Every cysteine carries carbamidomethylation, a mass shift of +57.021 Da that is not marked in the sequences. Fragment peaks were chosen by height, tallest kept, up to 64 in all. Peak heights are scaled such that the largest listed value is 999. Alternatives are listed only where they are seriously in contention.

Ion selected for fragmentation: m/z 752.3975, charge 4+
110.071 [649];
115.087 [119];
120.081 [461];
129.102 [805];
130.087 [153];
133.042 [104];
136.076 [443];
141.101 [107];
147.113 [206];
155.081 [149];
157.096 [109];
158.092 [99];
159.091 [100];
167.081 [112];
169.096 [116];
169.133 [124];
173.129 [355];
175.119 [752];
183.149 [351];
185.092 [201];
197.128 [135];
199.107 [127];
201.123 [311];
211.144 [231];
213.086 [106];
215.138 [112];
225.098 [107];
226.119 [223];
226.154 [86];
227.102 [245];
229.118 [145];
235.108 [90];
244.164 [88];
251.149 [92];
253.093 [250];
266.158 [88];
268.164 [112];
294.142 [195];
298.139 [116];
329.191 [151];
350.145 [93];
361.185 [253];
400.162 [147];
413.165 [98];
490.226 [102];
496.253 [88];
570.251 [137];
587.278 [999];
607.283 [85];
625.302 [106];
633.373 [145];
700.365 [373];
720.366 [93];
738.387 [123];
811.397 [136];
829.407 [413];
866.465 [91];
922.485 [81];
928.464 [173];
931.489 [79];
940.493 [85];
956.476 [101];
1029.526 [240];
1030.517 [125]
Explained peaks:
  175.119 y1 +R
  361.185 y3 +AD
  490.226 y4 +E
  587.278 y5 +P
  294.142 y5 2+
  700.365 y6 +L
  829.407 y7 +E
  928.464 y8 +V
  1029.526 y9 +T
  496.253 b4
  625.302 b5 +E
  738.387 b6 +L
  866.465 b7 +K
  158.092 y1-NH3
  570.251 y5-NH3
  811.397 y7-H2O
  213.086 b2-H2O
  350.145 b3-H2O
  607.283 b5-H2O
  720.366 b6-H2O
  931.489 b17-NH3 2+
  157.096 int SP-CO
  167.081 int SP-H2O
  173.129 int LS-CO
  183.149 int PL-CO
  185.092 int SP
  199.107 int PE-CO
  201.123 int LS
  211.144 int PL
  226.154 int KP
  227.102 int PE
  229.118 int VE
  298.139 int PEA
  413.165 int PEAD
  110.071 immonium H
Best candidate: ETHKELKPLLSPSSETTVTVELPEADR
Est. probability: 90%
Modifications: none
Chemical formula: C130H216N34O47
Calculated monoisotopic mass: 3005.5557 Da
Precursor error: +1.7 ppm
Residues the ladder does not order: E1-K4, P8-V18, A25-D26

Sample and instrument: Recorded for this sample: run type: standard. Fragment ions were generated by HCD. Source: synthetic peptides.